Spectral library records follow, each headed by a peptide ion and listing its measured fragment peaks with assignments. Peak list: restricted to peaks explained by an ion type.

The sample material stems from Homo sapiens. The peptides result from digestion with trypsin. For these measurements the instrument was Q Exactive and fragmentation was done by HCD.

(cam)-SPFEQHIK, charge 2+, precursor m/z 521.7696
110.072	250	immonium H
117.066	446	a1
120.081	547	immonium F
129.102	999	y1-H2O
130.086	295	y1-NH3
147.113	426	y1
214.118	161	a2
217.133	167	int PF-CO
245.128	84	int PF
260.197	162	y2
277.119	69	int FE
397.256	151	y3
449.742	647	y7++
513.257	81	parent-NH3++
525.311	112	y4
542.237	79	int FEQH
639.287	157	int PFEQH
654.357	278	y5
752.370	149	int PFEQHI
783.346	87	b6
801.423	598	y6
898.477	356	y7
P(correct): 0.90